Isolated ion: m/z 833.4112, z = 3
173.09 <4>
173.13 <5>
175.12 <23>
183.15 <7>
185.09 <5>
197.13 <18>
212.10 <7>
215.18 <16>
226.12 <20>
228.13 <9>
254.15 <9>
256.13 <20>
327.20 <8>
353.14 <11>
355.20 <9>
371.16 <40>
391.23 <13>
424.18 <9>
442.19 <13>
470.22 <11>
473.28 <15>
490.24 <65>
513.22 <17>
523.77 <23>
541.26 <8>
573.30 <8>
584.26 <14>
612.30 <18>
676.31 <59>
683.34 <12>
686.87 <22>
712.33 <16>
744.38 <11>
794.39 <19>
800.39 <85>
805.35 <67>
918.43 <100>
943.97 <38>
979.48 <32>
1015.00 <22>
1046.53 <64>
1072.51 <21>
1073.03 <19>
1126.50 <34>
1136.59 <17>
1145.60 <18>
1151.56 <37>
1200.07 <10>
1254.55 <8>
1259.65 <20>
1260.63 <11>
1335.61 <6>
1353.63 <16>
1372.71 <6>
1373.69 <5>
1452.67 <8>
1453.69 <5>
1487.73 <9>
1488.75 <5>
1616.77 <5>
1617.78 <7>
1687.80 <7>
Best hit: VPGTDAAAQAEDLNVKLEGEPSMR (high)
Elemental formula: C104H172N30O39S; Monoisotopic mass: 2497.2119 Da; Intensity explained: 78%; Bonds covered: 19 of 23; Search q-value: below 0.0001; Neutral mass: 2497.212 Da
Labelled peaks:
- 175.12: y1
- 490.24: y4
- 676.31: y6
- 805.35: y7
- 918.43: y8
- 1046.53: y9
- 523.77: y9²⁺
- 1145.60: y10
- 573.30: y10²⁺
- 1259.65: y11
- 1372.71: y12
- 686.87: y12²⁺
- 1487.73: y13
- 744.38: y13²⁺
- 1616.77: y14
- 943.97: y17²⁺
- 979.48: y18²⁺
- 1015.00: y19²⁺
- 1072.51: y20²⁺
- 1151.56: y22²⁺
- 1200.07: y23²⁺
- 197.13: b2
- 254.15: b3
- 355.20: b4
- 470.22: b5
- 541.26: b6
- 612.30: b7
- 683.34: b8
- 1126.50: b12
- 1353.63: b14
- 800.39: y14-NH3²⁺
- 1335.61: b14-H2O
- 327.20: a4
- 185.09: internal PS
- 228.13: internal LN
- 256.13: internal PGT
- 371.16: internal PGTD
- 1617.78: y14 iso1

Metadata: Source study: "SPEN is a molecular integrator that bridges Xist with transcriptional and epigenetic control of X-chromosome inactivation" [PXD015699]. organism=Mus musculus. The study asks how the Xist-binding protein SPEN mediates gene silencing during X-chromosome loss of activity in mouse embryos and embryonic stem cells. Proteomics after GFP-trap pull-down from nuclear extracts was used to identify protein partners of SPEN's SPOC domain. Recorded for this sample: material: nuclear extract; extract: GFP-trap immunoprecipitate. Proteolytic enzyme: trypsin. The spectra come from Q Exactive HF-X, and fragmentation was by HCD.